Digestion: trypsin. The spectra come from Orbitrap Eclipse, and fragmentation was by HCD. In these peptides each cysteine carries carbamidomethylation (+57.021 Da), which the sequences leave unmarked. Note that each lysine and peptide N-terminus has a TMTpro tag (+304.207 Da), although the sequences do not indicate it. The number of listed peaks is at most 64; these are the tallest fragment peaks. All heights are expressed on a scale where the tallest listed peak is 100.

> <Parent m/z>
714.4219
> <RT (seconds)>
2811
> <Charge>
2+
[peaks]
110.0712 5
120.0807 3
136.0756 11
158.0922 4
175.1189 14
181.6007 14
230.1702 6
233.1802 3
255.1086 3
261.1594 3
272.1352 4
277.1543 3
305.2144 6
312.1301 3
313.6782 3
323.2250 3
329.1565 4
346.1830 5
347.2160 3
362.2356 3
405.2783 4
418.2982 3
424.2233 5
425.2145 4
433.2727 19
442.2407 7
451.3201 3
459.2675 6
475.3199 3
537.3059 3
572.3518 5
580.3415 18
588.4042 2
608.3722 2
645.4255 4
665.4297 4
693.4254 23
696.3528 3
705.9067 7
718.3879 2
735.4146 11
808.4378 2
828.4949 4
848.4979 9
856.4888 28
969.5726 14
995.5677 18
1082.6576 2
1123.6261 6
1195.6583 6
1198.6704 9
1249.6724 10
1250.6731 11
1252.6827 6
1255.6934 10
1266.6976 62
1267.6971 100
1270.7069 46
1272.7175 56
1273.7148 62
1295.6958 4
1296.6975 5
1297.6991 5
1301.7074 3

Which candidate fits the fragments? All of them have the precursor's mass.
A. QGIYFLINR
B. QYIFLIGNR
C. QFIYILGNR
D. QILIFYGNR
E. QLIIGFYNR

C (QFIYILGNR).

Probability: 99%
Fragment ions:
y1: 175.1189
y3: 346.1830
y4: 459.2675
y5: 572.3518
y6: 735.4146
y7: 848.4979
y8: 995.5677
b1: 433.2727
b2: 580.3415
b3: 693.4254
b4: 856.4888
b5: 969.5726
b6: 1082.6576
y1-17: 158.0922
y2-17: 272.1352
y3-17: 329.1565
y4-17: 442.2407
y6-17: 718.3879
a1: 405.2783
a3: 665.4297
a4: 828.4949
parent-17(2+): 705.9067
internal FIY: 424.2233
internal FIYI: 537.3059
F immonium: 120.0807
Y immonium: 136.0756
intact tag: 305.2144